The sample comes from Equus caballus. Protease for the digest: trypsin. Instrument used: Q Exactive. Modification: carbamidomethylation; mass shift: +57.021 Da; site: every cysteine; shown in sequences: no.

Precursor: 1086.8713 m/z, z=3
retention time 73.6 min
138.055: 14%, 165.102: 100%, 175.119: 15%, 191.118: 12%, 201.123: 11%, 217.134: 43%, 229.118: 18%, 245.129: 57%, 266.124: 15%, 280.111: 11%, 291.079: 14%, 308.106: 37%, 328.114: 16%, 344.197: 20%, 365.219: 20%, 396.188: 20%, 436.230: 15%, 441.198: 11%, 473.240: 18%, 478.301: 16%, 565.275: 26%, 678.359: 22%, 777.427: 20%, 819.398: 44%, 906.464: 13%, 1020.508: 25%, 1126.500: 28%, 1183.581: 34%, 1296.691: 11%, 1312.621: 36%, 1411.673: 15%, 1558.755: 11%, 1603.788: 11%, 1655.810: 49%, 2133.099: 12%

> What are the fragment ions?
175.119 y1; 201.123 int(DI-CO); 217.134 int(PF-CO); 229.118 int(DI); 245.129 int(PF); 266.124 int(HQ); 280.111 a2; 308.106 b2; 328.114 int(PDD); 344.197 int(PFV); 365.219 int(PPVA); 436.230 y3; 441.198 int(PDDI); 473.240 int(PFVE); 478.301 int(PPVAL); 565.275 y4; 678.359 y5; 777.427 y6; 819.398 y13-H2O 2+; 906.464 y7; 1020.508 y8; 1126.500 b9; 1183.581 y9; 1312.621 y10; 1411.673 y11; 1558.755 y12; 1603.788 b14; 1655.810 y13; 2133.099 y18

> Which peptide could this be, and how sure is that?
{"FCPDDIIHQPPVALPFVEYNEVIENFR": 0.99}

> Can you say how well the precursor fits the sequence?
Expected m/z 1086.8691; deviation +2.0 ppm.

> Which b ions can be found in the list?
b2, b9 and b14.

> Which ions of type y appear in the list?
y1, y3, y4, y5, y6, y7, y8, y9, y10, y11, y12, y13 and y18.

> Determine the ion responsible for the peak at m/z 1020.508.
At m/z 1020.508 the ion is y8, which denotes the last 8 residues (NEVIENFR), charge 1+.